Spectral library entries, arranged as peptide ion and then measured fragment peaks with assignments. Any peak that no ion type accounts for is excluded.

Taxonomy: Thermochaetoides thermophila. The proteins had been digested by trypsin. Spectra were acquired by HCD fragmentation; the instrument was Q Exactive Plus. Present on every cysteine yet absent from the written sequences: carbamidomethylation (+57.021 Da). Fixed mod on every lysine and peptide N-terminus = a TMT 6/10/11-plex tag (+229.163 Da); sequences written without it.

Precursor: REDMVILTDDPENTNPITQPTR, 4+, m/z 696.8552
175.118 ... 7 "y1+"
183.149 ... 12 "internal-PI-CO"
211.144 ... 5 "internal-PI"
216.097 ... 4 "internal-NT"
227.102 ... 9 "internal-PE"
230.169 ... 11 "whole tag"
315.673 ... 9 "b3++"
341.144 ... 6 "internal-PEN"
373.218 ... 15 "y3+"
406.734 ... 7 "y7++"
430.728 ... 5 "b5++"
487.269 ... 11 "b6++"
501.278 ... 4 "y4+"
543.810 ... 11 "b7++"
594.335 ... 5 "b8++"
602.324 ... 30 "y5+"
630.342 ... 5 "b3+"
651.848 ... 17 "b9++"
700.354 ... 8 "b10-H2O++"
709.362 ... 100 "b10++"
715.408 ... 10 "y6+"
812.461 ... 75 "y7+"
822.409 ... 24 "b12++"
879.431 ... 7 "b13++"
926.503 ... 16 "y8+"
973.532 ... 6 "b6+"
978.464 ... 4 "b15-NH3++"
986.974 ... 6 "b15++"
1086.612 ... 4 "b7+"
1417.711 ... 11 "b10+"
P(correct): 99%

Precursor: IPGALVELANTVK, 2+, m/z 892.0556
226.118 ... 10 "internal-PGA"
230.170 ... 85 "whole tag"
315.258 ... 60 "a1+"
339.201 ... 11 "internal-PGAL"
343.253 ... 100 "b1+"
376.275 ... 35 "y1+"
438.269 ... 5 "internal-PGALV"
475.343 ... 11 "y2+"
497.328 ... 2 "b3+"
540.368 ... 2 "a4+"
567.313 ... 8 "internal-PGALVE"
568.363 ... 9 "b4+"
576.391 ... 12 "y3+"
673.405 ... 3 "y4-NH3+"
681.450 ... 10 "b5+"
690.434 ... 20 "y4+"
720.935 ... 11 "y12++"
761.470 ... 23 "y5+"
780.515 ... 7 "b6+"
874.554 ... 22 "y6+"
883.051 ... 5 "precursor-H2O++"
883.552 ... 6 "precursor-NH3++"
909.560 ... 12 "b7+"
985.595 ... 3 "y7-H2O+"
1003.597 ... 24 "y7+"
1022.646 ... 6 "b8+"
1093.681 ... 5 "b9+"
1102.668 ... 15 "y8+"
1207.722 ... 3 "b10+"
1215.750 ... 6 "y9+"
1308.773 ... 4 "b11+"
1343.795 ... 4 "y11+"
1407.838 ... 3 "b12+"
1422.841 ... 5 "y12-H2O+"
1423.840 ... 10 "y12-NH3+"
1440.859 ... 91 "y12+"
P(correct): 99%

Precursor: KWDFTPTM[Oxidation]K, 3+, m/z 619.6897
120.081 ... 5 "imm. F"
230.170 ... 32 "whole tag"
376.275 ... 33 "y1+"
444.770 ... 39 "b3++"
459.312 ... 5 "y2-CH4SO+"
518.305 ... 10 "b4++"
559.826 ... 5 "b5-H2O++"
568.828 ... 15 "b5++"
598.356 ... 100 "precursor-CH4SO+++"
657.412 ... 21 "y4-CH4SO+"
721.413 ... 8 "y4+"
905.527 ... 7 "y6-CH4SO+"
1136.646 ... 7 "b5+"
P(correct): 95%